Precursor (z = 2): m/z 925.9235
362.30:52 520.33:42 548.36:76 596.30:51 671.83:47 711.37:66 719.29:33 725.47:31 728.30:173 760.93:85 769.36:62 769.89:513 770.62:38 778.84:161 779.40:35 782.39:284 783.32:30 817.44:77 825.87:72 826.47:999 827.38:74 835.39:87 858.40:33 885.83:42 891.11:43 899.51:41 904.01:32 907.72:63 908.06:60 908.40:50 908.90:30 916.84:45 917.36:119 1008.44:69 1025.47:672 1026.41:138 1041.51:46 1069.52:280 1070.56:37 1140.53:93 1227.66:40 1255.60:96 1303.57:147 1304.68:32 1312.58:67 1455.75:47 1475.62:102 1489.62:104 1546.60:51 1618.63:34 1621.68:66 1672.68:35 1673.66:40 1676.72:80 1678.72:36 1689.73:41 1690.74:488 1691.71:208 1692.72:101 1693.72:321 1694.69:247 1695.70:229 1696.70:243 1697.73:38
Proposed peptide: [TMTpro]-GWYDNEWGYSNR
ID confidence: 0.99
Alternatives: none in contention
Formula: C78[13C]7H112N20[15N]2O25; Precursor error: -1.1 ppm; Intensity explained: 47%; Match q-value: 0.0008; Measured neutral mass: 1849.832 Da; Cleavage: one end was not made by the enzyme
Annotated peaks: 362.30 -> b1 | 520.33 -> a2 | 548.36 -> b2 | 596.30 -> y5 | 711.37 -> b3 | 782.39 -> y6 | 783.32 -> y6 13C | 826.47 -> b4 | 827.38 -> b4 13C | 1008.44 -> y8-NH3 | 1025.47 -> y8 | 1026.41 -> y8 13C | 1041.51 -> a6 | 1069.52 -> b6 | 1070.56 -> b6 13C | 1140.53 -> y9 | 1227.66 -> a7 | 1255.60 -> b7 | 1303.57 -> y10 | 1304.68 -> y10 13C | 1312.58 -> b8 | 1475.62 -> b9 | 1489.62 -> y11 | 1676.72 -> b11

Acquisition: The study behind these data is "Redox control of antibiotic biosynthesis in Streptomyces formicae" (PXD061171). Sampled organism(s): Streptomyces formicae. Conditions of this sample: material: whole-cell biomass; medium: SFM agar; time: 5 days growth. The proteins underwent trypsin digestion. MS instrument: Orbitrap Eclipse | fragmentation: CID. Fragment tolerance: 0.5 m/z.